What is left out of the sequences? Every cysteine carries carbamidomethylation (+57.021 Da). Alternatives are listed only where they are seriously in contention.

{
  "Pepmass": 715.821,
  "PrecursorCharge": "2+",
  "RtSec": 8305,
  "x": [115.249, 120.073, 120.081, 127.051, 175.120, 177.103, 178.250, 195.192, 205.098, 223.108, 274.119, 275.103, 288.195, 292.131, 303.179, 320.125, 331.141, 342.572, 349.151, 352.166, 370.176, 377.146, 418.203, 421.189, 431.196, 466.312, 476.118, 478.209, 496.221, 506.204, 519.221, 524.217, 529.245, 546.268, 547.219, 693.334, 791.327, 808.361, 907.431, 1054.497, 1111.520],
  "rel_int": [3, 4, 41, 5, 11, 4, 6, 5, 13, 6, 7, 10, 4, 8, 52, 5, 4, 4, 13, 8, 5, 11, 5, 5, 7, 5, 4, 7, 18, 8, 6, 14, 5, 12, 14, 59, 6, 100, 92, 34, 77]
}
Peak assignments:
y6+ 808.36
y7+ 907.43
y9+ 1111.52
y5+ 693.33
y2+ 303.18
immonium F 120.08
y8+ 1054.50
a5+ 496.22
b5+ 524.22
internal GF 205.10
a4+ 349.15
y4+ 546.27
y1+ 175.12
b4+ 377.15
a3+ 292.13
b5-H2O+ 506.20
internal FGF 352.17
internal FQDQ 519.22
y3+ 418.20
b3+ 320.13
internal GF-CO 177.10
Best match: N(+0.98)GFGFVDFQDQR - 0.98
Modifications: deamidation on N1; Formula: C64H87N17O21; Calculated mass: 1429.6262 Da; Explained intensity: 84%; Backbone bonds with an ion: 9 of 11; Organism: Caenorhabditis elegans; Neutral mass: 1429.627 Da; Residues whose order the peaks leave open: N1-F3

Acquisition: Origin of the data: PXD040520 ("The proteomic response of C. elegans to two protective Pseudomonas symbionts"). The sample derives from Caenorhabditis elegans. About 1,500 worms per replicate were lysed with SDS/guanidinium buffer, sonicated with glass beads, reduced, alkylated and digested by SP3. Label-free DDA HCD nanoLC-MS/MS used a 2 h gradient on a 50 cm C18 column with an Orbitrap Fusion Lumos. Proteolysis was carried out with trypsin. MS/MS on Orbitrap Fusion Lumos, fragmentation by HCD.